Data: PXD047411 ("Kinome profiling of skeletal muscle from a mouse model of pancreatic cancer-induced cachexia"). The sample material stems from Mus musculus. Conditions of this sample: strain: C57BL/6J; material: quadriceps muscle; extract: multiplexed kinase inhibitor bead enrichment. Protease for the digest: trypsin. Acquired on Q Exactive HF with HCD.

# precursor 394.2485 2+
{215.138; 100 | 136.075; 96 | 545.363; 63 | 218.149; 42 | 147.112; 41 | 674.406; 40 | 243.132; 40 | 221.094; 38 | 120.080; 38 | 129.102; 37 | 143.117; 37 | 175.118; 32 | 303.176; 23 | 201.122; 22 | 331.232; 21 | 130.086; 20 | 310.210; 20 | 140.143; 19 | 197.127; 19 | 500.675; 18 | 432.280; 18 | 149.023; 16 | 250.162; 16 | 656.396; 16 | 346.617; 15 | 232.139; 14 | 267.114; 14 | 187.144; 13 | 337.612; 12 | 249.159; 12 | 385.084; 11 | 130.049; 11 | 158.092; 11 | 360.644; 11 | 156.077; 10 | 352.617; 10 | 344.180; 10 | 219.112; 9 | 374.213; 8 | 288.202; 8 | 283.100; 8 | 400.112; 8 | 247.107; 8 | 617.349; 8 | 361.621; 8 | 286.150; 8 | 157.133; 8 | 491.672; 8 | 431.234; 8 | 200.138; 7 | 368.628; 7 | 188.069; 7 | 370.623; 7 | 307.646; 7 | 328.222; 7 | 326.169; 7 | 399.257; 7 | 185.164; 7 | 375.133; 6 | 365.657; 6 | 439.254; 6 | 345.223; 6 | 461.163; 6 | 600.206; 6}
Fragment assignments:
| m/z | ion |
|---|---|
| 215.138 | a2 |
| 545.363 | y5 |
| 218.149 | y2 |
| 147.112 | y1 |
| 674.406 | y6 |
| 243.132 | b2 |
| 129.102 | y1-H2O |
| 201.122 | y2-NH3 |
| 331.232 | y3 |
| 130.086 | y1-NH3 |
| 432.280 | y4 |
| 656.396 | y6-H2O |
| 344.180 | int(ELT) |
| 200.138 | y2-H2O |
| 328.222 | a3 |
| 326.169 | int(ELT-H2O) |
| 399.257 | int(LTLA) |
| 439.254 | b4-H2O |
Candidate sequences:
1) LELTLAK, 99%
PTMs: none | Molecular formula: C36H66N8O11 | Explained intensity: 43% | Cleavages seen: 6 of 6 | Measured neutral mass: 786.482 Da | Stretches of unproven order: none